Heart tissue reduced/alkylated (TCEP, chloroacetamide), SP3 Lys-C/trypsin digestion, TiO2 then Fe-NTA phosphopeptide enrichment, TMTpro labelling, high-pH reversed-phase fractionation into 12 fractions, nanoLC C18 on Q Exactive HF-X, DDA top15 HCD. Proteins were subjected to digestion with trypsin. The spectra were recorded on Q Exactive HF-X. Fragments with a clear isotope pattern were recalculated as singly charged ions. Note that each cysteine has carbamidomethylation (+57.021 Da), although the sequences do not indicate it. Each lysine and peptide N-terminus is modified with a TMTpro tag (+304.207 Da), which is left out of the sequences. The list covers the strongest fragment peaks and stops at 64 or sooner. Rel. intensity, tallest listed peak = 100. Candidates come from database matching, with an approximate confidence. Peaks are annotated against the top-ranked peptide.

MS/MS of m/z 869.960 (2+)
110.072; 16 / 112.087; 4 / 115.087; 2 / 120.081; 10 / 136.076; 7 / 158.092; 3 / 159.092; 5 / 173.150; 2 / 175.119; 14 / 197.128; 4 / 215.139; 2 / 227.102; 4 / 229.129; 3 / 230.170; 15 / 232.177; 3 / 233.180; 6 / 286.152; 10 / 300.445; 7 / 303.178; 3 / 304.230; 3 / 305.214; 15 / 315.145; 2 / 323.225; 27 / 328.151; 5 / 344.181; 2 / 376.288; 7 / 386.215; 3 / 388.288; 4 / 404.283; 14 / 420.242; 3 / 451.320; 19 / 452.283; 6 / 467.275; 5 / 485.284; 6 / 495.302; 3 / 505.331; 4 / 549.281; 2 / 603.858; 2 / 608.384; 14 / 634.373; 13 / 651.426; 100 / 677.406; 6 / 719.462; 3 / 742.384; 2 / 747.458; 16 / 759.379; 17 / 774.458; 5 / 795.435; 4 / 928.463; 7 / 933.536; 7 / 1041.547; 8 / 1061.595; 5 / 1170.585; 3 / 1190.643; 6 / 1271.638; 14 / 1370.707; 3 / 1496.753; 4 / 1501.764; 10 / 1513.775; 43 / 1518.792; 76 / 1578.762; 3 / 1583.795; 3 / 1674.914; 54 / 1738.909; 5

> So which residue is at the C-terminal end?
Arginine (R)

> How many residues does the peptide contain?
It has 11 residues.

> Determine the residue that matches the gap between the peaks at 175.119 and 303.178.
The distance between the peaks is 128.059, which fits the residue mass of glutamine (Q), 128.059.

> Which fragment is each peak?
747.458 = b4, 305.214 = tag ion, 404.283 = b1, 175.119 = y1, 1271.638 = y10-CH4SO, 634.373 = b3, 286.152 = y2-NH3, 1041.547 = y8-CH4SO, 376.288 = a1, 933.536 = b5, 928.463 = y7-CH4SO, 1190.643 = b7, 485.284 = y4-CH4SO, 1061.595 = b6, 159.092 = imm W, 1738.909 = precursor, 112.087 = imm R-NH3, 505.331 = b2, 158.092 = y1-NH3, 303.178 = y2, 719.462 = a4, 386.215 = y3-CH4SO, 1170.585 = y9-CH4SO, 742.384 = y6-CH4SO, 549.281 = y4

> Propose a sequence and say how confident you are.
VTEIWQEVM[Oxidation]QR
Est. probability: 99%
Competing matches: none close